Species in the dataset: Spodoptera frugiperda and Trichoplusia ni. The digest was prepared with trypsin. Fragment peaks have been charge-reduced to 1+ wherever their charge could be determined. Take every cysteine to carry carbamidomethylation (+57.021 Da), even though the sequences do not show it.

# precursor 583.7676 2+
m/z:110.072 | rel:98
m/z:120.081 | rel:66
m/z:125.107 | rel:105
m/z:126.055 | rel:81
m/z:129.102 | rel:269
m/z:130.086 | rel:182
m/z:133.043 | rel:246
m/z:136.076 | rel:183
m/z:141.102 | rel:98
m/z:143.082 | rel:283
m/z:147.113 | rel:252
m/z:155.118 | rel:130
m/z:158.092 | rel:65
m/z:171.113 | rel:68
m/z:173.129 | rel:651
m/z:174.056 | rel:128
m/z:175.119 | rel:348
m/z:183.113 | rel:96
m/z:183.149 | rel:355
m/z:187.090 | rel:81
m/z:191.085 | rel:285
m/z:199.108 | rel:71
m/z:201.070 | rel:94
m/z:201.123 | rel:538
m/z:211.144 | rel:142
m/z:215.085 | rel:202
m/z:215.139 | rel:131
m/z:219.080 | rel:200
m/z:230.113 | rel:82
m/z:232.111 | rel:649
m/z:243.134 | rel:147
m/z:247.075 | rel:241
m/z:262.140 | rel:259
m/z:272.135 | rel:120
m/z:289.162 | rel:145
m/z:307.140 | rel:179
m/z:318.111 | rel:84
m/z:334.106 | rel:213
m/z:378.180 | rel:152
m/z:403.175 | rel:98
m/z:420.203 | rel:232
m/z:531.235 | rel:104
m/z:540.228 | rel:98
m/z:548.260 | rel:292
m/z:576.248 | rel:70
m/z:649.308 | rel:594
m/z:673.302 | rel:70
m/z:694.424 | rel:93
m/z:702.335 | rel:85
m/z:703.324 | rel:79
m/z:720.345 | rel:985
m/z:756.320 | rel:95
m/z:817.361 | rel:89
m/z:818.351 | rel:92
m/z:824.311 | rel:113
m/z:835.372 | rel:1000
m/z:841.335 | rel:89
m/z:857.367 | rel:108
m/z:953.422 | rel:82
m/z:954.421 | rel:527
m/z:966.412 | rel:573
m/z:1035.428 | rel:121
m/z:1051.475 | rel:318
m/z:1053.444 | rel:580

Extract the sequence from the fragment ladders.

Precursor: m/z 583.7676; charge: 2+; neutral mass: 1165.521 Da.

Reading the y ions from the C-terminus, with water plus a proton (19.018) as the start:
y1 175.119: +156.101 = R
y2 289.162: +114.043 = N
y3 420.203: +131.041 = M
y4 548.260: +128.057 = Q
y5 649.308: +101.048 = T
y6 720.345: +71.037 = A
y7 835.372: +115.027 = D
y8 966.412: +131.040 = M
y9 1053.444: +87.032 = S
MH+ exceeds the last y ion by 113.08, corresponding to L/I

The peptide that matches is LSMDATQMNR, with a calculated mass of 1165.522 Da. Caveat: nothing in these steps tells L from I.

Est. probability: 0.99
Matched peaks: 158.09 (y1-NH3+) | 173.13 (a2+) | 175.12 (y1+) | 183.11 (b2-H2O+) | 191.09 (int. SM-CO) | 201.07 (int. SM-H2O) | 201.12 (b2+) | 219.08 (int. SM) | 230.11 (int. TQ) | 247.08 (int. MD) | 272.14 (y2-NH3+) | 289.16 (y2+) | 318.11 (int. MDA) | 334.11 (int. SMD) | 403.18 (y3-NH3+) | 420.20 (y3+) | 531.24 (y4-NH3+) | 548.26 (y4+) | 649.31 (y5+) | 702.34 (y6-H2O+) | 703.32 (y6-NH3+) | 720.35 (y6+) | 817.36 (y7-H2O+) | 818.35 (y7-NH3+) | 835.37 (y7+) | 966.41 (y8+) | 1035.43 (y9-H2O+) | 1053.44 (y9+)